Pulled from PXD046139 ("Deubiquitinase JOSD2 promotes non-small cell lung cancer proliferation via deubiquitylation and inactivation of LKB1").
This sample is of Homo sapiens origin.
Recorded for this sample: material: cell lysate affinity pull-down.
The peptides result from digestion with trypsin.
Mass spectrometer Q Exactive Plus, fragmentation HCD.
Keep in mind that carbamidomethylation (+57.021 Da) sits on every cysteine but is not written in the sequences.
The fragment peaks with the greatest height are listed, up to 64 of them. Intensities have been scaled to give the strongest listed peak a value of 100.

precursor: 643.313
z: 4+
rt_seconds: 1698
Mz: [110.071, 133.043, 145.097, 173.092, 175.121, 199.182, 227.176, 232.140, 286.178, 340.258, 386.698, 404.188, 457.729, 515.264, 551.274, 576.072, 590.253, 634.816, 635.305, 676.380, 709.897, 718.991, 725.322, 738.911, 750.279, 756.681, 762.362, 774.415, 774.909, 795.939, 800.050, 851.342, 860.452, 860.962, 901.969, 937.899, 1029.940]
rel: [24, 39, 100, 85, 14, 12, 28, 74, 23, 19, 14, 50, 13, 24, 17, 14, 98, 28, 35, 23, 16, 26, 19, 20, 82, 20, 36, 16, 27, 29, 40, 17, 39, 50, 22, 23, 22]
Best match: TAILLLAHGSRDEVNETCGEGDGR - very strong, 99%
PTMs: only the fixed ones
Formula: C104H172N34O40S
Monoisotopic mass: 2569.2191 Da
Cleavages seen: 12 of 23
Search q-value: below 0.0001
Source protein: Arf-GAP with GTPase, ANK repeat and PH domain-containing protein 1 (AGAP1, Q9UPQ3)
Location: 747-770
Organism: Homo sapiens
Observed mass: 2569.223 Da
Order taken from the database: T1-A2, L6-A7, H8-V14, G19-E20, G21-D22
Fragment assignments: 110.071 is immonium H, 133.043 is immonium C(cam), 145.097 is a2, 173.092 is b2, 175.121 is y1, 199.182 is int IL-CO, 227.176 is int IL, 232.140 is y2, 286.178 is b3, 340.258 is int ILL, 404.188 is y4, 590.253 is y6, 738.911 is b14^2, 750.279 is y7, 762.362 is y21^3, 795.939 is b15^2, 800.050 is y22^3, 851.342 is y8, 860.452 is b16^2, 901.969 is b17-H2O^2, 937.899 is y17^2, 1029.940 is y19^2